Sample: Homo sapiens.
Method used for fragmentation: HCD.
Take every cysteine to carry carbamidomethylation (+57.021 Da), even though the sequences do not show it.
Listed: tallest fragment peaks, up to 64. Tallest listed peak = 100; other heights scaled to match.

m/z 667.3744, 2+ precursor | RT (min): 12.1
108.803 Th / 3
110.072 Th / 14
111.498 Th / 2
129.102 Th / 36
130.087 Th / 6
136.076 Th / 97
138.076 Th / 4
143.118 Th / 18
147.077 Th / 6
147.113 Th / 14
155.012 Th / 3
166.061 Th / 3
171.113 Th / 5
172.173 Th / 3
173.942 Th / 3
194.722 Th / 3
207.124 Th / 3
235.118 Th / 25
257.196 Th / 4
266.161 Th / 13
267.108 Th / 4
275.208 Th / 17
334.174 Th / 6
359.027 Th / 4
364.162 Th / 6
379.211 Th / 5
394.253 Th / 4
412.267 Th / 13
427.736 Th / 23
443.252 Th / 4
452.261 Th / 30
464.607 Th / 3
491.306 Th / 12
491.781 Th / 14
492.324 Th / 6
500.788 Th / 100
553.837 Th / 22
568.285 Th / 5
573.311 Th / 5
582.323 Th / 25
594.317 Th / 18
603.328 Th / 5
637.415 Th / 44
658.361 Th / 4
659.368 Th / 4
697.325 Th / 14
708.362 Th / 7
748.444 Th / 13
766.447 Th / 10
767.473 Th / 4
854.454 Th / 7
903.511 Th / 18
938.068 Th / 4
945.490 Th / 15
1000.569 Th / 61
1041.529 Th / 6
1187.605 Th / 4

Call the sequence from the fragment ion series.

Charge 2+ and m/z 667.3744 put the neutral mass of the precursor at 1332.734 Da.

Beginning at water plus a proton (19.018), read the y ions from the C-terminus:
y1 147.113: +128.095 = K
y2 275.208: +128.095 = K
y3 412.267: +137.059 = H
y5 637.415: +225.148 = a gap that may be K + P (this step gives no order)
y6 766.447: +129.032 = E
y7 903.511: +137.064 = H
y8 1000.569: +97.058 = P
Step from the final y ion to the whole peptide (MH+): 333.17 = a gap, not read here

Stepping through the b ions from the N-terminus, beginning from a proton (1.007):
b2 171.113: +170.106 = a gap that may be A + V, or G + L/I (this step gives no order)
b3 334.174: +163.061 = Y
b5 568.285: +234.111 = a gap that may be A + Y, or F + S, or H + P (this step gives no order)
b6 697.325: +129.040 = E

So far the sequence reads [170.106]YPHE[225.148]HKK, with masses in place of the unread parts.

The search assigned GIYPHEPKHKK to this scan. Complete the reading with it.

- GI: calculated 170.106, observed 170.106
- PK: calculated 225.148, observed 225.148
Calculated mass 1332.730 Da; observed 1332.734 Da.

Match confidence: very high
Marked peaks: 110.072 = imm. H, 129.102 = y1-H2O, 130.087 = y1-NH3, 136.076 = imm. Y, 143.118 = a2, 147.113 = y1, 171.113 = b2, 207.124 = internal PH-CO, 235.118 = internal PH, 257.196 = y2-H2O, 266.161 = internal KH, 267.108 = internal HE, 275.208 = y2, 334.174 = b3, 364.162 = internal PHE, 394.253 = y3-H2O, 412.267 = y3, 443.252 = y7-H2O^2, 452.261 = y7^2, 491.306 = internal PKHK, 491.781 = y8-H2O^2, 500.788 = y8^2, 568.285 = b5, 573.311 = y9-H2O^2, 582.323 = y9^2, 594.317 = b10^2, 637.415 = y5, 658.361 = p-H2O^2, 697.325 = b6, 748.444 = y6-H2O, 766.447 = y6, 903.511 = y7, 1000.569 = y8, 1041.529 = b9-H2O